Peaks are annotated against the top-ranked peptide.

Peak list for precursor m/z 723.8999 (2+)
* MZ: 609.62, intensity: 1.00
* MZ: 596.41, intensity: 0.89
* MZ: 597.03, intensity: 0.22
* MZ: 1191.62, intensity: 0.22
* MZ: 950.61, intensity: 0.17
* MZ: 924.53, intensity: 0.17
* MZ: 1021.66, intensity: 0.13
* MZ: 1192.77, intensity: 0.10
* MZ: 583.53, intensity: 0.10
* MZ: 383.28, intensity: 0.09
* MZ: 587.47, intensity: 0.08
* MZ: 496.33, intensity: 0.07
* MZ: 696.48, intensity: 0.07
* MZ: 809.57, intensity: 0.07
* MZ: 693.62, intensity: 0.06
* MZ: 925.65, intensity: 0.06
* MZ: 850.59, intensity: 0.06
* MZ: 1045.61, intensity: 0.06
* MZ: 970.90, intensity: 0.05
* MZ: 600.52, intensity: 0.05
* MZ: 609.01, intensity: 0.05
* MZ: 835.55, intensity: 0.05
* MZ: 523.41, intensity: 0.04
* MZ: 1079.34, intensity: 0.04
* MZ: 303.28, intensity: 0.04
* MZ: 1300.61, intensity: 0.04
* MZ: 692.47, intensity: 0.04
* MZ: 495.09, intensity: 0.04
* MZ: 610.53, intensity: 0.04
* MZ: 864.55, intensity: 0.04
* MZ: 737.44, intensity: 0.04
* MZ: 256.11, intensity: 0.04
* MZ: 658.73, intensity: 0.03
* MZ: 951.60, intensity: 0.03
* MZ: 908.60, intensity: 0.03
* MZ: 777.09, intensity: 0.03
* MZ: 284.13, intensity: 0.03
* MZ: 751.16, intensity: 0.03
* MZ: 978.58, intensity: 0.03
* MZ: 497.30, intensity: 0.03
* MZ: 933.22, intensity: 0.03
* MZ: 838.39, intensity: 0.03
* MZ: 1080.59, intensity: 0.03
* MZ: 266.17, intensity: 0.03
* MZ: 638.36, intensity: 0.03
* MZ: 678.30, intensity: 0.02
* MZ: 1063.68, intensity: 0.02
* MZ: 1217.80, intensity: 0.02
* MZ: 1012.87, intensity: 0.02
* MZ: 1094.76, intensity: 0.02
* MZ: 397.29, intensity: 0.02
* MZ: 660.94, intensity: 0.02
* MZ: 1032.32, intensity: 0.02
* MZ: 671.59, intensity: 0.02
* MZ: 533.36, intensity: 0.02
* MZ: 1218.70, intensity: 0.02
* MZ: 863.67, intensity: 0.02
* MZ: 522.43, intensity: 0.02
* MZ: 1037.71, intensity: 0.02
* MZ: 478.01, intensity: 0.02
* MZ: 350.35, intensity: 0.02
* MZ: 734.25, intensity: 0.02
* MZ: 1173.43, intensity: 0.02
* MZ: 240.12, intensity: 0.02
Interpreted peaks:
284.13 y2
397.29 y3
496.33 y4
583.53 y5
696.48 y6
809.57 y7
924.53 y8
1037.71 y9
1094.76 y10
1191.62 y11
596.41 y11(2+)
256.11 b2
523.41 b5
638.36 b6
864.55 b8
1300.61 b12
266.17 y2-18
734.25 b7-17
497.30 y4 13C
925.65 y8 13C
1192.77 y11 13C
Proposed peptide: [Delta:H(2)C(2)]-NDPGIDILSVIHK - 0.90
Mods: an acetaldehyde adduct on the N-terminus
Precursor error: -1.8 ppm
Matched intensity: 42%
Bond coverage: 11 of 12
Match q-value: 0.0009
Source protein: Ribonuclease R (rnr, O32231)
Location: 206-218
Observed mass: 1445.785 Da
Residues the ladder does not order: N1-D2

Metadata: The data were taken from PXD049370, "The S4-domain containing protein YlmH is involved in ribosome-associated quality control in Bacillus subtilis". The sample analysed here came from Bacillus subtilis subsp. subtilis str. 168. Experimental condition: strain: 168; material: cells; medium: LB; extract: anti-FLAG affinity pull-down, in-gel tryptic digest. The protein sample was treated with trypsin for digestion. The instrument used was Q Exactive Plus. Fragment m/z values are accurate only to about 0.5.